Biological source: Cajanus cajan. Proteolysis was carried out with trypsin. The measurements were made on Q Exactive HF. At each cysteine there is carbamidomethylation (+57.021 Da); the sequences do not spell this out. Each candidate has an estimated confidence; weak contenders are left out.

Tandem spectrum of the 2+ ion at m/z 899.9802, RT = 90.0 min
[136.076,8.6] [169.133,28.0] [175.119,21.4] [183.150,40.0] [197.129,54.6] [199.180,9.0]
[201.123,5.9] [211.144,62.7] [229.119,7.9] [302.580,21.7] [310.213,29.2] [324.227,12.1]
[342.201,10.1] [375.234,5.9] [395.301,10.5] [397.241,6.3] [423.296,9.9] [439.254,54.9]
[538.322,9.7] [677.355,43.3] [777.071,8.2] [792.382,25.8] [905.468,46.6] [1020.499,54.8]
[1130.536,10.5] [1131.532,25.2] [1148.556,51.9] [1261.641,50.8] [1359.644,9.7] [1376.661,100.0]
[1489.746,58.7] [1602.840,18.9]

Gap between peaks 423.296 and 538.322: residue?
The residue matching the gap of 115.026 is aspartate (D), residue mass 115.027.

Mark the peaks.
{"169.133": "a2+", "175.119": "y1+", "183.150": "PI-CO internal", "197.129": "b2+", "201.123": "SL internal", "211.144": "PI internal", "229.119": "ID internal", "310.213": "b3+", "324.227": "PII internal", "342.201": "IID internal", "375.234": "y3+", "395.301": "a4+", "423.296": "b4+", "439.254": "PIID internal", "538.322": "b5+", "677.355": "y6+", "792.382": "y7+", "905.468": "y8+", "1020.499": "y9+", "1130.536": "y10-H2O+", "1131.532": "y10-NH3+", "1148.556": "y10+", "1261.641": "y11+", "1359.644": "y12-NH3+", "1376.661": "y12+", "1489.746": "y13+", "1602.840": "y14+"}

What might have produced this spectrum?
VPIIDLQDIDTNSSLR
Confidence in the match: high

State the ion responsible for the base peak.
The ion at m/z 1376.661 is y12+, corresponding to the last 12 residues (DLQDIDTNSSLR), charge 1+.